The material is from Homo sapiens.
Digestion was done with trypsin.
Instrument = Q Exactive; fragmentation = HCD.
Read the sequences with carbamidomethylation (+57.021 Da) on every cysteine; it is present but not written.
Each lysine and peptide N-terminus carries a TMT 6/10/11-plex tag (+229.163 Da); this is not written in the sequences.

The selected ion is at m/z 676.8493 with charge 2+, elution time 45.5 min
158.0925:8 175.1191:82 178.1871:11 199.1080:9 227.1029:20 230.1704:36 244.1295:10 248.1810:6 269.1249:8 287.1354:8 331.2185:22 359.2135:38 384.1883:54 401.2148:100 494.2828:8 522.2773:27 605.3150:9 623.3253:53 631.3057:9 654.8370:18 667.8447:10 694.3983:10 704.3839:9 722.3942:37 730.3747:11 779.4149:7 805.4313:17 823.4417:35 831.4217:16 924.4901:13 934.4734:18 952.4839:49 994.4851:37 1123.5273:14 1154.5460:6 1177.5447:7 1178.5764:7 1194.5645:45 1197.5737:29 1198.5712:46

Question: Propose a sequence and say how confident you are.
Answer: EYTVTEPER
Confidence in the match: very high, 99%

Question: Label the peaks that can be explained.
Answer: 158.09 (y1-NH3) | 175.12 (y1) | 199.11 (int EP-CO) | 227.10 (int EP) | 230.17 (cleaved tag) | 287.14 (y2-NH3) | 331.22 (a1) | 359.21 (b1) | 384.19 (y3-NH3) | 401.21 (y3) | 494.28 (a2) | 522.28 (b2) | 605.32 (b3-H2O) | 623.33 (b3) | 631.31 (y5) | 667.84 (precursor-H2O²⁺) | 694.40 (a4) | 704.38 (b4-H2O) | 722.39 (b4) | 730.37 (y6) | 805.43 (b5-H2O) | 823.44 (b5) | 831.42 (y7) | 924.49 (a6) | 934.47 (b6-H2O) | 952.48 (b6) | 994.49 (y8) | 1178.58 (b8)

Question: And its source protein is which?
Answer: Nidogen-1 (NID1, P14543), residues 588 to 596.

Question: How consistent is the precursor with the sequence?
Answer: Computed m/z 676.8484, giving +1.3 ppm error.

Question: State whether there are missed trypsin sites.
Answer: There are none.